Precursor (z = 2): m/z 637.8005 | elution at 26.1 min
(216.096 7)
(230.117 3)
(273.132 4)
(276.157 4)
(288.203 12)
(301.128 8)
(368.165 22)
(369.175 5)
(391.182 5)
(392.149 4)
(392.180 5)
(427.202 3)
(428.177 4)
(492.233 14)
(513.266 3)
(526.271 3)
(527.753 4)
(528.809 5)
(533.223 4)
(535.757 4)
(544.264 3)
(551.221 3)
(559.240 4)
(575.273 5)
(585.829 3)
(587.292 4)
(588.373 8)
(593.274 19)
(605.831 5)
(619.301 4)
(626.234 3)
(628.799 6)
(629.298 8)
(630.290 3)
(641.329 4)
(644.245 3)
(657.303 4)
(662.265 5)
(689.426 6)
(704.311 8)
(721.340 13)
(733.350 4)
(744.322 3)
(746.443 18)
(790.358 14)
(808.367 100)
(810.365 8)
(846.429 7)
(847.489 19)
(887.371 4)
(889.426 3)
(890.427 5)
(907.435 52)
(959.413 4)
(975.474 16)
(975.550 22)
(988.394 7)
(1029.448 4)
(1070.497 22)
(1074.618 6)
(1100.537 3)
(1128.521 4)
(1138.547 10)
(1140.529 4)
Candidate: GFYVSQTTDEK
Match confidence: 0.99
Mods: none
Monoisotopic mass: 1273.5826 Da
Cleavages seen: 8 of 10
Measured neutral mass: 1273.586 Da
Fragment annotation: 808.367 y7, 907.435 y8, 1070.497 y9, 368.165 b3, 593.274 y5, 492.233 y4, 790.358 y7-H2O, 721.340 y6, 629.298 p-NH3^2, 704.311 y6-NH3, 628.799 p-H2O^2, 391.182 y3, 575.273 y5-H2O, 890.427 y8-NH3, 535.757 y9^2, 276.157 y2, 889.426 y8-H2O

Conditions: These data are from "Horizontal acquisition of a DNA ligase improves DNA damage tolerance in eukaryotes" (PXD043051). The specimen is from Adineta vaga. Sample conditions: material: whole animal soluble protein extract. The sample was digested using trypsin. Data were collected on timsTOF Pro.